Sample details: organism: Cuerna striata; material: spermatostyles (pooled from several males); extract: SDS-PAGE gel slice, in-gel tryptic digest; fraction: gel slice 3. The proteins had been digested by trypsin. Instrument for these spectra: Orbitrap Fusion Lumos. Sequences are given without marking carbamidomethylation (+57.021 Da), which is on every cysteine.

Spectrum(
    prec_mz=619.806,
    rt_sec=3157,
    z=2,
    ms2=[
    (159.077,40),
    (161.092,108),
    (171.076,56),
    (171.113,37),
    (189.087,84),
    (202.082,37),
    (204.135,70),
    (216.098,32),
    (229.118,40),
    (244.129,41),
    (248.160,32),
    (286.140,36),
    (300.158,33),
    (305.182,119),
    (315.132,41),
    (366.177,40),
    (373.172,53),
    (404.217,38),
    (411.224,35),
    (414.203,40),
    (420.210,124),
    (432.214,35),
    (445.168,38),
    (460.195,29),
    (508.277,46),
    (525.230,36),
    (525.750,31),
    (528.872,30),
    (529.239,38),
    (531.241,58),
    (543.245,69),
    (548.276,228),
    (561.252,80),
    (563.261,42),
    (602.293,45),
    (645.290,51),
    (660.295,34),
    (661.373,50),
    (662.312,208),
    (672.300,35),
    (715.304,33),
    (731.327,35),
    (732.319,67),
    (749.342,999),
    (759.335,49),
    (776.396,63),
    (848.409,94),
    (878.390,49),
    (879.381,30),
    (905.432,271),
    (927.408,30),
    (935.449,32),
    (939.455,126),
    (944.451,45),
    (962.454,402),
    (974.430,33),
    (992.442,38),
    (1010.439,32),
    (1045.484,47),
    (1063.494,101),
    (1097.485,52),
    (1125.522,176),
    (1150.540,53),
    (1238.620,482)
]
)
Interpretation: LGEYDIHYTK - 0.99
Modifications: none | Elemental formula: C57H83N13O18 | Explained intensity: 15% | Protein: Peptidase S1 domain-containing protein (g.17838, A0A1B6EU59) | Location: 245-254 | Precursor neutral mass: 1237.597 Da
Fragment matches:
m/z 171.113: b2
m/z 248.160: y2
m/z 300.158: b3
m/z 411.224: y3
m/z 525.750: y8-H2O²⁺
m/z 548.276: y4
m/z 563.261: y9²⁺
m/z 661.373: y5
m/z 776.396: y6
m/z 939.455: y7
m/z 1125.522: y9